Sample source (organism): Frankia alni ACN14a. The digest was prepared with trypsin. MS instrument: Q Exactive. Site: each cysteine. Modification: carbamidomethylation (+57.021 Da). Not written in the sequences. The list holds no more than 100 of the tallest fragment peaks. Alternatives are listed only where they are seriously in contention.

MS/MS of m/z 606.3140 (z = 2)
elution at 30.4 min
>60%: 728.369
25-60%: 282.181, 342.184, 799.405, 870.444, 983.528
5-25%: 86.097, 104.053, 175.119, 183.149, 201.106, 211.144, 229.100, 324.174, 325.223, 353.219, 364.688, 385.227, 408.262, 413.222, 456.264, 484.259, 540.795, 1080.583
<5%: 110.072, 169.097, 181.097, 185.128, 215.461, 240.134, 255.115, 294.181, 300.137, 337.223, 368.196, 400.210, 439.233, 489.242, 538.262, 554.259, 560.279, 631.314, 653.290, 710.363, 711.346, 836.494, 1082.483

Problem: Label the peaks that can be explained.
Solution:
ion	m/z
y7	728.37
y9	870.44
y8	799.41
int(PLA)	282.18
b3	342.18
y10	983.53
int(PLAA)	353.22
y1	175.12
imm. M	104.05
int(PL-CO)	183.15
b4	413.22
int(PL)	211.14
a2	201.11
b2	229.10
imm. L/I	86.10
y7²⁺	364.69
y11	1080.58
b5	484.26
b3-H2O	324.17
a4	385.23
y11²⁺	540.80
a5	456.26
y6	631.31
y7-NH3	711.35
int(PAAQA)	439.23
int(LA)	185.13
y5	560.28
int(PAAQ)	368.20
y4	489.24
int(AAP)	240.13
int(AP)	169.10
y8²⁺	400.21
int(PAAQAD)	554.26
y7-H2O	710.36

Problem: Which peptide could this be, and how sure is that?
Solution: MPLAAPAAQADR (confidence 99%)

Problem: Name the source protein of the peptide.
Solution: Cytochrome bc1 complex cytochrome c subunit (qcrC, Q0RFJ2), residues 138 to 149.

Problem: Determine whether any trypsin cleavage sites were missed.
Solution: No, none.